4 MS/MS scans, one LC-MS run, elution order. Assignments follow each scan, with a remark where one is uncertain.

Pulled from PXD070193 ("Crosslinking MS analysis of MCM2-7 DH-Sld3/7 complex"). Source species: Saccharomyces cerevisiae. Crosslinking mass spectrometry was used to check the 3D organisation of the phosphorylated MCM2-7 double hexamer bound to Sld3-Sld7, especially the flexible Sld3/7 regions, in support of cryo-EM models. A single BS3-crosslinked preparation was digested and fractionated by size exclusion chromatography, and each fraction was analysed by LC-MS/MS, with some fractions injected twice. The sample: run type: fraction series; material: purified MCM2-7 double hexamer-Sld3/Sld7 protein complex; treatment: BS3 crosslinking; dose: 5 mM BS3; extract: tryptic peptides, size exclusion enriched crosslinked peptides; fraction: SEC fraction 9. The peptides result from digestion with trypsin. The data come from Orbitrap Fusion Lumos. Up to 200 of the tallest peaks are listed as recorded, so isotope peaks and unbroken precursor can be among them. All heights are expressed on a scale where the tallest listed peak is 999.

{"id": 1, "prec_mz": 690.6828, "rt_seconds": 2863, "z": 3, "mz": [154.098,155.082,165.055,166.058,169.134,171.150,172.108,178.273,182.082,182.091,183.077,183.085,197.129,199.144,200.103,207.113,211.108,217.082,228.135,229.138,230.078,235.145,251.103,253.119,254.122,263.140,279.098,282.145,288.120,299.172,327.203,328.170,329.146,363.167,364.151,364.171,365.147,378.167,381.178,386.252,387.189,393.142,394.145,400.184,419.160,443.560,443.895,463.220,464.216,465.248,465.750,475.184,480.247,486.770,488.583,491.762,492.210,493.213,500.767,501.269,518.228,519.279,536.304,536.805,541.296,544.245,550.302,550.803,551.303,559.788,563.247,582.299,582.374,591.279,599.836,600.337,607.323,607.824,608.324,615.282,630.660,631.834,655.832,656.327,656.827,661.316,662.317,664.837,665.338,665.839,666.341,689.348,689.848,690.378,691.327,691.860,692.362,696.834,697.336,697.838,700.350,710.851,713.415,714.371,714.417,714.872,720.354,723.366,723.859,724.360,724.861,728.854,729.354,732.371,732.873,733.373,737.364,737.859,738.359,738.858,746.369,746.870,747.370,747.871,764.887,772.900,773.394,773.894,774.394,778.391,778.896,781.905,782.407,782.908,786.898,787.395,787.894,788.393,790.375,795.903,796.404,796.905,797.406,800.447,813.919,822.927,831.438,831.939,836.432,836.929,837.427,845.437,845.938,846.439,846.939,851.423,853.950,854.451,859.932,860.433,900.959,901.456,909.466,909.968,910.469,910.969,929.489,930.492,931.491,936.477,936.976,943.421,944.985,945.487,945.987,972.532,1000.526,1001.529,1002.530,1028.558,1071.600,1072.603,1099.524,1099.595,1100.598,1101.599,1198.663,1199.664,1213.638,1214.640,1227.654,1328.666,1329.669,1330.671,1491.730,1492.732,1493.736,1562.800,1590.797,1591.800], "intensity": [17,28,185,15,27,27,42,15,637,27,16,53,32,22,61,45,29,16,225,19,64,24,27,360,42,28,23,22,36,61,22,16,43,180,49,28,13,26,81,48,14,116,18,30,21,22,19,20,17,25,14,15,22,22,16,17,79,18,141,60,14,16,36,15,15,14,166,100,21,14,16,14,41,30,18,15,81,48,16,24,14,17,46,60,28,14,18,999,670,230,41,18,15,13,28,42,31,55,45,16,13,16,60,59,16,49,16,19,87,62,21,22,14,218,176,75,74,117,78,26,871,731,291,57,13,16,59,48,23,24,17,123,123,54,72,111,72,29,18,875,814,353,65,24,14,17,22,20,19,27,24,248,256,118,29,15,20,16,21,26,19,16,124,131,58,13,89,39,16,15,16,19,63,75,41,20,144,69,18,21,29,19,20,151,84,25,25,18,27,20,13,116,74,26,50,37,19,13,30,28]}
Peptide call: TKRPVMSEAVNDYVVQAY (prob. 0.99)
Precursor error: +0.7 ppm
Bond coverage: 14 of 17
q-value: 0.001
Protein match: DNA replication licensing factor MCM7 (MCM7, P38132)
Observed mass: 2069.027 Da
Peaks accounted for: 664.837 = b12²⁺, 795.903 = b14²⁺, 746.369 = b13²⁺, 796.404 = b14²⁺+i, 746.870 = b13²⁺+i, 665.338 = b12²⁺+i, 182.082 = y1, 253.119 = y2, 796.905 = b14²⁺+2i, 747.370 = b13²⁺+2i, 845.938 = b15²⁺+i, 845.437 = b15²⁺, 665.839 = b12²⁺+2i, 228.135 = int(VQ), 363.167 = y3-H2O, 550.302 = b10²⁺, 1099.595 = b10, 1000.526 = b9, 500.767 = b9²⁺, 909.968 = b16²⁺+i, 909.466 = b16²⁺, 846.439 = b15²⁺+2i, 737.859 = b13-NH3²⁺, 393.142 = int(NDY), 1328.666 = b12, 787.395 = b14-NH3²⁺, 550.803 = b10²⁺+i, 929.489 = b8, 1100.598 = b10+i, 607.323 = b11²⁺, 381.178 = y3, 492.210 = int(VNDY), 738.359 = b13-NH3²⁺+i, 945.487 = b17²⁺+i, 737.364 = b13-H2O²⁺, 1329.669 = b12+i, 786.898 = b14-H2O²⁺, 787.894 = b14-NH3²⁺+i, 1001.529 = b9+i, 797.406 = b14²⁺+3i, 230.078 = int(ND), 944.985 = b17²⁺, 299.172 = int(VQA), 200.103 = int(QA), 501.269 = b9²⁺+i, 713.415 = b6, 656.327 = b12-NH3²⁺, 910.469 = b16²⁺+2i, 747.871 = b13²⁺+3i, 183.085 = y1+i, 1491.730 = b13, 364.151 = y3-NH3, 607.824 = b11²⁺+i, 386.252 = b3, 655.832 = b12-H2O²⁺, 329.146 = int(VND), 172.108 = int(QA-CO), 254.122 = y2+i, 582.374 = b5, 666.341 = b12²⁺+3i, 945.987 = b17²⁺+2i, 930.492 = b8+i, 1492.732 = b13+i, 288.120 = int(SEA), 197.129 = int(PV), 400.184 = int(AVND), 1590.797 = b14, 1071.600 = a10, 788.393 = b14-NH3²⁺+2i, 846.939 = b15²⁺+3i, 656.827 = b12-NH3²⁺+i, 364.171 = y3-H2O+i, 1591.800 = b14+i, 263.140 = int(YV), 836.929 = b15-NH3²⁺, 251.103 = int(DY-CO), 171.150 = int(VV-CO), 1213.638 = b11, 169.134 = int(PV-CO), 378.167 = int(DYV), 738.858 = b13-NH3²⁺+2i, 1330.671 = b12+2i, 1101.599 = b10+2i, 465.248 = b8²⁺, 800.447 = b7, 235.145 = int(YV-CO), 837.427 = b15-NH3²⁺+i, 615.282 = int(PVMSEA), 279.098 = int(DY), 480.247 = y4, 327.203 = int(VVQ), 199.144 = int(VV), 551.303 = b10²⁺+2i, 419.160 = int(MSEA), 1214.640 = b11+i, 463.220 = y4-NH3, 972.532 = a9, 229.138 = int(VQ)+i, 900.959 = b16-NH3²⁺, 1493.736 = b13+2i, 1072.603 = a10+i, 836.432 = b15-H2O²⁺, 493.213 = int(VNDY)+i, 394.145 = int(NDY)+i, 1002.530 = b9+2i, 491.762 = b9-H2O²⁺, 936.976 = b17-NH3²⁺+i, 217.082 = int(SE), 328.170 = int(PVM), 901.456 = b16-NH3²⁺+i, 608.324 = b11²⁺+2i, 714.417 = b6+i, 931.491 = b8+2i, 936.477 = b17-NH3²⁺, 541.296 = b10-H2O²⁺, 544.245 = int(PVMSE), 465.750 = b8²⁺+i, 387.189 = int(SEAV), 910.969 = b16²⁺+3i, 1562.800 = a14

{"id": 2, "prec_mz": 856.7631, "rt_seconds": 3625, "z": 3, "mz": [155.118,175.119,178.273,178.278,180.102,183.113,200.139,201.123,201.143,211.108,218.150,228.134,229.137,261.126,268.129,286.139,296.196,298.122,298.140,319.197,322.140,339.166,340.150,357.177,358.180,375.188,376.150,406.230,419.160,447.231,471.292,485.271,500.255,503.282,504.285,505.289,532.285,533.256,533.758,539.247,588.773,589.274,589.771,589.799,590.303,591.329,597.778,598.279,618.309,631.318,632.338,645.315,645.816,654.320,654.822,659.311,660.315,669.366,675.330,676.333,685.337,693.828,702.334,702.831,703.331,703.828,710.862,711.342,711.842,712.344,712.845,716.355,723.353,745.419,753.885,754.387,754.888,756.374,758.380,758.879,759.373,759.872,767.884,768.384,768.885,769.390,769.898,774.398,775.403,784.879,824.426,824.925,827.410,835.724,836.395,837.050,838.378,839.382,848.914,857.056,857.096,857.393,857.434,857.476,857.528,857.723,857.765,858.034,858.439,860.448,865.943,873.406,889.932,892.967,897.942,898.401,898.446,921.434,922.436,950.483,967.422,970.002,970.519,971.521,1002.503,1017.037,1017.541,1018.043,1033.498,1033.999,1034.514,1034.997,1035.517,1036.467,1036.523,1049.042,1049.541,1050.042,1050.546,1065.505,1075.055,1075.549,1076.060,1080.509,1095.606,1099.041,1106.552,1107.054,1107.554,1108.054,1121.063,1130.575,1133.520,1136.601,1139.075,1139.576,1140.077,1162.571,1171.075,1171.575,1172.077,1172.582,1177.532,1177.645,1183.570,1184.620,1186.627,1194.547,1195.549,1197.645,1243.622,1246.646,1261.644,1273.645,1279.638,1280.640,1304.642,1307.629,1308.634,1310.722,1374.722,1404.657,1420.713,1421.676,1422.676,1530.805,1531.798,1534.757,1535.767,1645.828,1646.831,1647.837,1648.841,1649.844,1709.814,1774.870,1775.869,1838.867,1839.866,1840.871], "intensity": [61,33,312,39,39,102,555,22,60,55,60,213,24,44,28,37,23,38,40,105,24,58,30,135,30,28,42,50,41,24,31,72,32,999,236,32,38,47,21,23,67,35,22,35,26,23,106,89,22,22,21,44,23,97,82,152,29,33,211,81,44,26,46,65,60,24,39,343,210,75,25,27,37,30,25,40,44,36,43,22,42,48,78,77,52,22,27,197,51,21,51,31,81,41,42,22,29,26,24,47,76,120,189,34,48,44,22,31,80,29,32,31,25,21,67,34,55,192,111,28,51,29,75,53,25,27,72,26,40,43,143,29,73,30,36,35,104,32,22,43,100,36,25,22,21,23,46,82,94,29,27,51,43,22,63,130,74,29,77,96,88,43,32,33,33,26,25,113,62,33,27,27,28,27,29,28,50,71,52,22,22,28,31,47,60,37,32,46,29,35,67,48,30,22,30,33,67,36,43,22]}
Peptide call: NLEN(+0.98)GSHLRGDINILM(+15.99)VGDPSTAK (prob. 0.90)
Precursor error: +1.0 ppm
Bond coverage: 15 of 23
Protein match: DNA replication licensing factor MCM3 (MCM3, P24279)
Observed mass: 2567.267 Da
Peaks accounted for: 503.282 = y5, 200.139 = a2, 711.342 = b13²⁺, 504.285 = y5+i, 228.134 = b2, 675.330 = y7, 711.842 = b13²⁺+i, 774.398 = y8, 921.434 = y9, 857.434 = y9-CH4SO, 1034.514 = y10, 357.177 = b3, 1139.576 = y22-CH4SO²⁺+i, 1194.547 = b11, 922.436 = y9+i, 597.778 = b11²⁺, 319.197 = y3, 654.320 = b12²⁺, 1171.575 = y22²⁺+i, 1107.554 = y21²⁺+2i, 598.279 = b11²⁺+i, 1172.077 = y22²⁺+2i, 654.822 = b12²⁺+i, 1107.054 = y21²⁺+i, 676.333 = y7+i, 767.884 = b14²⁺, 768.384 = b14²⁺+i, 1171.075 = y22²⁺, 970.519 = y10-CH4SO, 712.344 = b13²⁺+2i, 1140.077 = y22-CH4SO²⁺+2i, 1035.517 = y10+i, 485.271 = y5-H2O, 1307.629 = b12, 897.942 = b16²⁺, 588.773 = b11-H2O²⁺, 702.831 = b13-NH3²⁺, 1139.075 = y22-CH4SO²⁺, 1195.549 = b11+i, 218.150 = y2, 1422.676 = b13+i, 703.331 = b13-NH3²⁺+i, 201.143 = a2+i, 339.166 = b3-H2O, 898.446 = b16²⁺+i, 211.108 = b2-NH3, 971.521 = y10-CH4SO+i, 768.885 = b14²⁺+2i, 1308.634 = b12+i, 1130.575 = y11-NH3, 775.403 = y8+i, 824.426 = b15²⁺, 406.230 = y4, 759.872 = b14-NH3²⁺+i, 1421.676 = b13, 1534.757 = b14, 702.334 = b13-H2O²⁺, 1106.552 = y21²⁺, 645.315 = b12-H2O²⁺, 261.126 = int(LM(+15.99)), 1172.582 = y22²⁺+3i, 1033.999 = b19²⁺+i, 759.373 = b14-NH3²⁺, 419.160 = int(M(+15.99)VGD), 1033.498 = b19²⁺, 286.139 = int(GDI), 1036.523 = y10+2i, 589.274 = b11-H2O²⁺+i, 1049.042 = y20²⁺, 1197.645 = y12-CH4SO, 1177.532 = b11-NH3, 505.289 = y5+2i, 824.925 = b15²⁺+i, 358.180 = b3+i, 340.150 = b3-NH3, 1535.767 = b14+i, 1279.638 = a12, 1108.054 = y21²⁺+3i, 1162.571 = y22-NH3²⁺, 1261.644 = y12, 1280.640 = a12+i, 1404.657 = b13-NH3, 1017.037 = y20-CH4SO²⁺, 712.845 = b13²⁺+3i, 703.828 = b13-NH3²⁺+2i, 229.137 = b2+i, 645.816 = b12-H2O²⁺+i, 618.309 = y6, 201.123 = y2-NH3, 769.390 = b14²⁺+3i, 589.771 = b11-H2O²⁺+2i, 1374.722 = y13, 1310.722 = y13-CH4SO

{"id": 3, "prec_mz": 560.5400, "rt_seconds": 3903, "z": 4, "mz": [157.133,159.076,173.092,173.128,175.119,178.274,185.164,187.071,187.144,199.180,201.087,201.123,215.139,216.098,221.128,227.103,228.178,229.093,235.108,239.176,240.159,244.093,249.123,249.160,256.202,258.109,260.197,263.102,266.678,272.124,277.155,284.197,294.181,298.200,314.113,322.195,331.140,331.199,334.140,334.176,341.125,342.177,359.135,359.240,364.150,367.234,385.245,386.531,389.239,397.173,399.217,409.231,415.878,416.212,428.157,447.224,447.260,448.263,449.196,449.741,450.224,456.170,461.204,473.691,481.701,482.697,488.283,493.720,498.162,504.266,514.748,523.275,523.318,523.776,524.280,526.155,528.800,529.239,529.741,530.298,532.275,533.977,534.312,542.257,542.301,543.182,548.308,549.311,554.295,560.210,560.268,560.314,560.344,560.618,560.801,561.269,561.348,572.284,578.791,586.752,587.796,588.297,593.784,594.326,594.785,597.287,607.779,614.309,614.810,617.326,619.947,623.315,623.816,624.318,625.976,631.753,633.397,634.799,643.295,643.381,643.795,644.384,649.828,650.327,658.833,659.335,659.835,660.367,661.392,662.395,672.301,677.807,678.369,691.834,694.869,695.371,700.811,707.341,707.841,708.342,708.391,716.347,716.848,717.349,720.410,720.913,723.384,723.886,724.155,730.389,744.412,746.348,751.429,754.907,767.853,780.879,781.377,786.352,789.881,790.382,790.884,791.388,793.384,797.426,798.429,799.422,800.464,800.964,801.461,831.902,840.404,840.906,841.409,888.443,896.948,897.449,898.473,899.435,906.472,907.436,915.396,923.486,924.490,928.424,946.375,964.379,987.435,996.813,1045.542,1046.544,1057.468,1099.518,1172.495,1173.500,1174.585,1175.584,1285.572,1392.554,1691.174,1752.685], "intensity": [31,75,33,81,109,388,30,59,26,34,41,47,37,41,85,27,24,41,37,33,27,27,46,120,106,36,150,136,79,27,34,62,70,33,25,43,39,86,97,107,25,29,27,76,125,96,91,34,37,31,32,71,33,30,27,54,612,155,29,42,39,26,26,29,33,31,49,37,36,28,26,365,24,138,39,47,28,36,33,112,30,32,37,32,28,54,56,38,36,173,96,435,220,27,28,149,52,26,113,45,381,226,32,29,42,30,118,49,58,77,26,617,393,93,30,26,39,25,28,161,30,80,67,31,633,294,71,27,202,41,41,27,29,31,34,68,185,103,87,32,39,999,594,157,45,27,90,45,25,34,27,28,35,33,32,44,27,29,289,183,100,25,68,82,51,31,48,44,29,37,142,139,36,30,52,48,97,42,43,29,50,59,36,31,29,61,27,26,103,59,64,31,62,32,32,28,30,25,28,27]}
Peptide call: LYK(+42.01)ITFDAAEFTHRDELK (prob. 0.85); (+42.01)-LYKITFDAAEFTHRDELK (prob. 0.05)
Positional isomers that this scan does not fully resolve.
Precursor error: -0.5 ppm
Bond coverage: 15 of 17
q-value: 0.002
Protein match: Mitochondrial morphogenesis protein SLD7 (SLD7, Q08457)
Observed mass: 2238.131 Da
Peaks accounted for (first sequence): 716.347 = y12²⁺, 658.833 = y11²⁺, 623.315 = y10²⁺, 447.260 = b3, 716.848 = y12²⁺+i, 623.816 = y10²⁺+i, 587.796 = y9²⁺, 523.275 = y8²⁺, 659.335 = y11²⁺+i, 789.881 = y13²⁺, 588.297 = y9²⁺+i, 661.392 = b5, 790.382 = y13²⁺+i, 643.381 = b5-H2O, 717.349 = y12²⁺+2i, 448.263 = b3+i, 260.197 = y2, 840.404 = y14²⁺, 840.906 = y14²⁺+i, 523.776 = y8²⁺+i, 263.102 = int(FD), 364.150 = int(TFD), 249.160 = a2, 578.791 = y9-H2O²⁺, 334.176 = int(YK(+42.01)), 256.202 = int(K(+42.01)I-CO), 1045.542 = y8, 707.341 = y12-H2O²⁺, 790.884 = y13²⁺+2i, 334.140 = int(FDA), 898.473 = y7, 367.234 = int(K(+42.01)IT-H2O), 624.318 = y10²⁺+2i, 385.245 = int(K(+42.01)IT), 707.841 = y12-H2O²⁺+i, 331.199 = b5²⁺, 221.128 = int(TF-CO), 797.426 = y6, 644.384 = b5-H2O+i, 159.076 = int(DA-CO), 659.835 = y11²⁺+2i, 649.828 = y11-H2O²⁺, 284.197 = int(K(+42.01)I), 923.486 = b7, 187.071 = int(DA), 1046.544 = y8+i, 614.810 = y10-H2O²⁺+i, 548.308 = int(YK(+42.01)IT), 896.948 = y15²⁺, 798.429 = y6+i, 614.309 = y10-H2O²⁺, 897.449 = y15²⁺+i, 249.123 = int(TF), 780.879 = y13-H2O²⁺, 322.195 = b5-H2O²⁺, 449.741 = y7²⁺, 662.395 = b5+i, 201.087 = int(AE), 524.280 = y8²⁺+2i, 633.397 = a5, 549.311 = int(YK(+42.01)IT)+i, 215.139 = int(IT), 235.108 = int(FD-CO), 389.239 = y3, 841.409 = y14²⁺+2i, 258.109 = int(DAA), 924.490 = b7+i, 277.155 = b2, 173.092 = int(AE-CO), 415.878 = y10³⁺, 399.217 = y6²⁺, 708.342 = y12-H2O²⁺+2i, 1174.585 = y9, 650.327 = y11-H2O²⁺+i, 416.212 = y10³⁺+i, 504.266 = y4, 1175.584 = y9+i, 660.367 = y5, 272.124 = int(AAE), 781.377 = y13-H2O²⁺+i, 187.144 = int(IT-CO), 791.388 = y13²⁺+3i

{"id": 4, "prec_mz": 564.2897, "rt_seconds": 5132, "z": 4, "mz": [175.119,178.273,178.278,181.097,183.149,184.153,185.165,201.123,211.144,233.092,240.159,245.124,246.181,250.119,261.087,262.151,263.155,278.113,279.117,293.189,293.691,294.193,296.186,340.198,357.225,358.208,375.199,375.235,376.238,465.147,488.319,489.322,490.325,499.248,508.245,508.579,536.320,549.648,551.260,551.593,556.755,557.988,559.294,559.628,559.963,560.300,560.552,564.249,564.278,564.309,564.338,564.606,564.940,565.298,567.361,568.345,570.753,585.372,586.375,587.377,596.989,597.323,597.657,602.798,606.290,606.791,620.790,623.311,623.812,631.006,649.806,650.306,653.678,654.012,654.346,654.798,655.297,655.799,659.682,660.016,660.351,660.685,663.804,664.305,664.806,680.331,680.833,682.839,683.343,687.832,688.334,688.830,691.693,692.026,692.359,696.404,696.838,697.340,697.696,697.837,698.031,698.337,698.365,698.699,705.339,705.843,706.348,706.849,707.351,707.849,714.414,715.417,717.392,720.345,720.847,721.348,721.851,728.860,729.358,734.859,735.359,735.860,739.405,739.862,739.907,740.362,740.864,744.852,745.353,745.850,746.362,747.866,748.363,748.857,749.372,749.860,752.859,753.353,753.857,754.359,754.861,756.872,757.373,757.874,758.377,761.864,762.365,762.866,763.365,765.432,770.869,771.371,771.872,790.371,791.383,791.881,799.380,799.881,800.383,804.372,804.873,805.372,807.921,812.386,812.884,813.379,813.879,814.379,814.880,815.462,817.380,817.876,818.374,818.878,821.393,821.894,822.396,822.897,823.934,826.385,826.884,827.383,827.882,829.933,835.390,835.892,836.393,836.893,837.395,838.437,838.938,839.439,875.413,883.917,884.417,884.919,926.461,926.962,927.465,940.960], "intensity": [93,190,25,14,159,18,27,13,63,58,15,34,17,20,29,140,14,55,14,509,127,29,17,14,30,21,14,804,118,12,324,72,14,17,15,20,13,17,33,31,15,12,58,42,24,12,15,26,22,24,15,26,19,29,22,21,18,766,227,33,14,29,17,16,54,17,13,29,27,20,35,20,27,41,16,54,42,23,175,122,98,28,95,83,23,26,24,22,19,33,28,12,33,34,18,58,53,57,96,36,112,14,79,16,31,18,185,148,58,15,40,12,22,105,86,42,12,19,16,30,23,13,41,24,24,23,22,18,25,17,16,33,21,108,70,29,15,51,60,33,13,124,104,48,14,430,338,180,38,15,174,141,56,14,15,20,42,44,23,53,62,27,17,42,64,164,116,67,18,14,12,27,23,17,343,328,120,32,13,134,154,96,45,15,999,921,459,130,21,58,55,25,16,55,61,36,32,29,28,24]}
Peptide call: none found
Observed mass: 2253.130 Da